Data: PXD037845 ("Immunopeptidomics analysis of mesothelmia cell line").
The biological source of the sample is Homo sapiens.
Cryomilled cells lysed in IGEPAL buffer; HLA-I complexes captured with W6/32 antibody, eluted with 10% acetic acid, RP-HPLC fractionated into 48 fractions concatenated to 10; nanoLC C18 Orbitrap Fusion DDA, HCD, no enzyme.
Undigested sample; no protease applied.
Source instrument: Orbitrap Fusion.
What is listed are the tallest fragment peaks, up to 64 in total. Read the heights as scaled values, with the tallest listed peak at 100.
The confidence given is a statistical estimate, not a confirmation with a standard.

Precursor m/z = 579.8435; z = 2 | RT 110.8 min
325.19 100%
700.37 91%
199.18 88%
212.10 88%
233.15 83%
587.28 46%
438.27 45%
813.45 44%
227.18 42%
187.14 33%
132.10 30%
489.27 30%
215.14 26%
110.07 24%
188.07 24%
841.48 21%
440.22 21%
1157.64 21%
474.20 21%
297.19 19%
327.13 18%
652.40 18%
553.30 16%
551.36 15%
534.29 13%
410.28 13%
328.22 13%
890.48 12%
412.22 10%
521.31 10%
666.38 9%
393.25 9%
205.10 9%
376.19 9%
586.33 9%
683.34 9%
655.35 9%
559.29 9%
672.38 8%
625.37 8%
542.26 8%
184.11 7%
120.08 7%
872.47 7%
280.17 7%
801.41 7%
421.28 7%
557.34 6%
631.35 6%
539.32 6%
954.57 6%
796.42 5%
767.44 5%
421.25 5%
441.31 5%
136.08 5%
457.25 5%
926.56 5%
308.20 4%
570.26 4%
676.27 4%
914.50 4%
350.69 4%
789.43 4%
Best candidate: IIFDPNILTI
Probability: 99%
Chemical formula: C56H91N11O15 | Calculated monoisotopic mass: 1157.6696 Da | Precursor mass error: +2.4 ppm | Cleavages seen: 7 of 9 | Source protein: Methionine synthase (MTR, Q99707) | Residues: 534-543 | Measured neutral mass: 1157.672 Da
Peak assignments:
120.08 → imm F
132.10 → y1
184.11 → internal-PN-CO
199.18 → a2
212.10 → internal-PN
215.14 → y2-H2O
227.18 → b2
233.15 → y2
325.19 → internal-PNI
327.13 → internal-DPN
328.22 → y3-H2O
376.19 → internal-IFD
438.27 → internal-PNIL
440.22 → internal-DPNI
441.31 → y4-H2O
474.20 → internal-FDPN
489.27 → b4
539.32 → internal-PNILT
586.33 → b5
652.40 → y6-H2O
672.38 → a6
683.34 → b6-NH3
700.37 → b6
767.44 → y7-H2O
796.42 → b7-NH3
813.45 → b7
914.50 → y8-H2O
Probably co-isolated: KEYIPPLIW, charge 2, m/z 579.83; its peaks: y1 205.10, b4 534.29, y5 625.37, b5 631.35, b7 841.48, b8 954.57